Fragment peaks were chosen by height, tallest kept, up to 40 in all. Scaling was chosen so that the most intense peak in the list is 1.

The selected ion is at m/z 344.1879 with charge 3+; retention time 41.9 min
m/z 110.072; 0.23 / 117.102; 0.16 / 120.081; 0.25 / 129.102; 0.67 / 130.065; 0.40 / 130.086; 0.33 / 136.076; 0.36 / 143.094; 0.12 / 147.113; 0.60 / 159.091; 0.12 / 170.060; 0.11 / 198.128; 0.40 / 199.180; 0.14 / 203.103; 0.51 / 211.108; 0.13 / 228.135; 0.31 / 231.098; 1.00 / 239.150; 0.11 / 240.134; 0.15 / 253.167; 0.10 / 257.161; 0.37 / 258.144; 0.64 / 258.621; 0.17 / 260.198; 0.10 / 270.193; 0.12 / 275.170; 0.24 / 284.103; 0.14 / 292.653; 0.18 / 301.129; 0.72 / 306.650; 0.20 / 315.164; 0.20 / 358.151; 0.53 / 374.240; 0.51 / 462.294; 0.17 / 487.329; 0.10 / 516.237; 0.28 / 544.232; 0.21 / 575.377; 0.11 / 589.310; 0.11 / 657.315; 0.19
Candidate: YHGWLVQK
Confidence: high
Runners-up: n/a
Modifications: none
Elemental formula: C50H71N13O11
Calculated monoisotopic mass: 1029.5396 Da
Precursor error: +2.2 ppm
Cleavages seen: 6 of 7
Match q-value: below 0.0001
Source protein: Glycolipid transfer protein (Gltp, Q9JL62)
Position in protein: 139-146
Fragment matches: 147.113 y1, 275.170 y2, 374.240 y3, 487.329 y4, 301.129 b2, 358.151 b3, 544.232 b4, 657.315 b5, 129.102 y1-18, 130.086 y1-17, 257.161 y2-18, 258.144 y2-17, 516.237 a4, 228.135 int. VQ, 110.072 imm. H, 136.076 imm. Y, 159.091 imm. W

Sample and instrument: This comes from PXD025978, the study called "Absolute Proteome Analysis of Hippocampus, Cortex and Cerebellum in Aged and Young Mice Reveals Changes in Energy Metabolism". The analysed material came from Mus musculus. Experimental condition: strain: C57BL/10J; extract: SDS lysate, MED FASP LysC and trypsin digest. The protease here was trypsin. Fragment spectra were generated by HCD and measured on Q Exactive HF.